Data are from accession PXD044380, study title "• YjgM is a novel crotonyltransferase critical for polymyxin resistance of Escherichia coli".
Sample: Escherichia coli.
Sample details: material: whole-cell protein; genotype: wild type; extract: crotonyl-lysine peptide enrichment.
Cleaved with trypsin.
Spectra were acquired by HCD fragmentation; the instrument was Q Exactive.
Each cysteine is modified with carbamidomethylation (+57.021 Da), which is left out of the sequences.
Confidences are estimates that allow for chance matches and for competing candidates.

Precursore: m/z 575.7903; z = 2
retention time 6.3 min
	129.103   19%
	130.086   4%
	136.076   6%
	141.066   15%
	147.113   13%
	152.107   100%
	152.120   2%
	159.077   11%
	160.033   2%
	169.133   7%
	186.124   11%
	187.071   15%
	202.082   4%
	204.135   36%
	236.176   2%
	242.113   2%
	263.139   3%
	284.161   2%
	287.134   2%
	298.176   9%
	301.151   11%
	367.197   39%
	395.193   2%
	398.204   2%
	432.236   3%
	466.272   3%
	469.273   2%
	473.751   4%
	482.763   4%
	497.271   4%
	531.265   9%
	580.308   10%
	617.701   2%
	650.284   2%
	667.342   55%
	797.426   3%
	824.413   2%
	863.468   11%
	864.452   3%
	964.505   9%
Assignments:
| m/z | ion |
|---|---|
| 129.10 | y1-18 |
| 130.09 | y1-17 |
| 136.08 | imm. Y |
| 147.11 | y1 |
| 159.08 | a2 |
| 186.12 | y2-18 |
| 187.07 | b2 |
| 202.08 | internal-SN |
| 204.14 | y2 |
| 263.14 | internal-VY |
| 284.16 | internal-K[Crotonyl]S |
| 298.18 | internal-TK[Crotonyl] |
| 301.15 | internal-SNV |
| 367.20 | y3 |
| 398.20 | internal-K[Crotonyl]SN |
| 432.24 | y7^2 |
| 466.27 | y4 |
| 473.75 | y8-18^2 |
| 482.76 | y8^2 |
| 497.27 | internal-K[Crotonyl]SNV |
| 531.27 | y9-18^2 |
| 580.31 | y5 |
| 667.34 | y6 |
| 863.47 | y7 |
| 964.51 | y8 |
Top candidate: ADTK[Crotonyl]SNVYGK
Confidence: 0.99
PTMs: crotonylation on K4 | Theoretical neutral mass: 1149.5666 Da | Precursor error: -0.5 ppm | Intensity explained: 67% | Bonds covered: 8 of 9 | Protein match: Outer membrane protein A (ompA, P0A911) | Neutral mass: 1149.566 Da | Order not fixed by the main ion series: A1-D2